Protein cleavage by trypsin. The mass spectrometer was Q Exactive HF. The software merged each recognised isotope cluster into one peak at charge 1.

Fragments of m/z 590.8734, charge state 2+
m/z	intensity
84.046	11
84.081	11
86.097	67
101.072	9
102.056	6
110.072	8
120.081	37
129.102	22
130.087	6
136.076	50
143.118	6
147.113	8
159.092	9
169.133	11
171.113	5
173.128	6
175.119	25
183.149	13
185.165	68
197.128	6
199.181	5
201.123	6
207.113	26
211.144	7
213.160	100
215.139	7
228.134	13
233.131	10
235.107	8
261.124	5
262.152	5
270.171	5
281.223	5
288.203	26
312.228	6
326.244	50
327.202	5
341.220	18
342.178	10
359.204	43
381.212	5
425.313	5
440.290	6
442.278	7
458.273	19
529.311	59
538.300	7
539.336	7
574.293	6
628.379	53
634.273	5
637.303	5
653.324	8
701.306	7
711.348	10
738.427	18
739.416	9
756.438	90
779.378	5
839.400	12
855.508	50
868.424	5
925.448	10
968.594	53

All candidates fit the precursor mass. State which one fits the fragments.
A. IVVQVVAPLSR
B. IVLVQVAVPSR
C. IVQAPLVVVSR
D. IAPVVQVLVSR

IVLVQVAVPSR, labeled B. The b and y ion matches total 6 for A, 12 for B, 5 for C and 2 for D.

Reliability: 99%
Peaks accounted for:
m/z 213.160: b2
m/z 756.438: y7
m/z 185.165: a2
m/z 86.097: immonium L/I
m/z 529.311: y5
m/z 628.379: y6
m/z 968.594: y9
m/z 326.244: b3
m/z 855.508: y8
m/z 359.204: y3
m/z 175.119: y1
m/z 458.273: y4
m/z 738.427: y7-H2O
m/z 341.220: LVQ internal
m/z 228.134: VQ internal
m/z 84.046: immonium Q-NH3
m/z 169.133: VP-CO internal
m/z 342.178: y3-NH3
m/z 101.072: immonium Q
m/z 739.416: y7-NH3
m/z 143.118: VA-CO internal
m/z 312.228: VLV internal
m/z 440.290: VLVQ internal
m/z 197.128: VP internal
m/z 425.313: b4
m/z 327.202: VQV internal
m/z 262.152: y2
m/z 171.113: VA internal